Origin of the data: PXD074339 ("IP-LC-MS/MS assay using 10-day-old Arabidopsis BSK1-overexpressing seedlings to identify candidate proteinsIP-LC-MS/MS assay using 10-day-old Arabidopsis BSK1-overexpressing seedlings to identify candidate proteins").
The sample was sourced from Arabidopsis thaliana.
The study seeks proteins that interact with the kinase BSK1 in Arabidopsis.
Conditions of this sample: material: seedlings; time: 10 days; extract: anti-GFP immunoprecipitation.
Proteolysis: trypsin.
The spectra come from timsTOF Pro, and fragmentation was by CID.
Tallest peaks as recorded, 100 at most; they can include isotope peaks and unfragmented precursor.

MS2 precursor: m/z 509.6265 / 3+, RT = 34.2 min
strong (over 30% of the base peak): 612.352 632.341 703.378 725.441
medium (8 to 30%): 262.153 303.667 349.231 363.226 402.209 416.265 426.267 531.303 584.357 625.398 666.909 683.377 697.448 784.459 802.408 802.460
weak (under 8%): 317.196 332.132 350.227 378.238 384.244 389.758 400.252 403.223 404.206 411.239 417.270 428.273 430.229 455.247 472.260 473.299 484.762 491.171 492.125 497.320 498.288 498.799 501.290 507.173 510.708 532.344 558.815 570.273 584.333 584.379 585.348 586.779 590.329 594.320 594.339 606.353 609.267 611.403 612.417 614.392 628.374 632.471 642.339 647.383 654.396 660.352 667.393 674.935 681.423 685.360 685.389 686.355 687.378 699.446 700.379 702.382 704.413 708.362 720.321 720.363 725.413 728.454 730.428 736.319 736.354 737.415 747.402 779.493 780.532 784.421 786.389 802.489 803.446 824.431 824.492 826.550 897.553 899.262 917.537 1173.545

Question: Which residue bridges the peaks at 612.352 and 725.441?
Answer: Spacing 113.089 -> leucine or isoleucine (L/I), residue mass 113.084.

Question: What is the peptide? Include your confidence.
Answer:
  SGRTPILVATDVAAR [99%]

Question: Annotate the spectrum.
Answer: y3+ = 317.196; y4+ = 416.265; y6+ = 632.341; y7+ = 703.378; b4+ = 402.209; b6+ = 612.352; b7+ = 725.441; b7++ = 363.226; b10++ = 498.799; y7-H2O+ = 685.360; y7-NH3+ = 686.355; b6-H2O+ = 594.339; a6+ = 584.357; y4+ M+1 = 417.270